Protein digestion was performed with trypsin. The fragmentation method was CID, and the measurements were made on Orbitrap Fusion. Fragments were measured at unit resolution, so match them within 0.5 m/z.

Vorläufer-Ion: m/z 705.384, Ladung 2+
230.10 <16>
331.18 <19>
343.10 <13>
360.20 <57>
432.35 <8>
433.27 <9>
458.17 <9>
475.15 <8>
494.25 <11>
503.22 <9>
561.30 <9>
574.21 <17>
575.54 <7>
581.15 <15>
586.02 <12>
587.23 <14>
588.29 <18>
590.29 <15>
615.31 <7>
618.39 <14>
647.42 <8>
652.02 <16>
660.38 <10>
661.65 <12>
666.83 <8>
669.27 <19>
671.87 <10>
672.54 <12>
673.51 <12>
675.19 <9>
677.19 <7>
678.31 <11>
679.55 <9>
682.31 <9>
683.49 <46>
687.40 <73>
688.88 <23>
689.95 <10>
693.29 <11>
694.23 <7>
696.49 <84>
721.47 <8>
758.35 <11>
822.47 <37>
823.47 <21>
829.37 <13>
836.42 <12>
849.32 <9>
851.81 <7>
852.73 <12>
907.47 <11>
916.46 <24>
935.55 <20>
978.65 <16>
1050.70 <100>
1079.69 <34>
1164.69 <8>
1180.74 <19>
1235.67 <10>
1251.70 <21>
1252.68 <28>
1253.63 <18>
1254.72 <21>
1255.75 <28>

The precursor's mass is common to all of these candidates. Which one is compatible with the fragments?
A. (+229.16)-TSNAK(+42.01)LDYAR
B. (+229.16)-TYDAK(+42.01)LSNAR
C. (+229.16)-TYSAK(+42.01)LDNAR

Select C ((+229.16)-TYSAK(+42.01)LDNAR). Matching b and y ions: 5 for A, 9 for B and 17 for C.

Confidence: confident, 99%
Fragment ions:
ion	m/z
b1	331.18
y3	360.20
y4-NH3	458.17
y4	475.15
b2	494.25
y5	588.29
prec-H2O^2	696.49
y6	758.35
b5	822.47
b5 13C	823.47
y7	829.37
y8	916.46
b6	935.55
b7	1050.70
y9	1079.69
b8	1164.69
b9	1235.67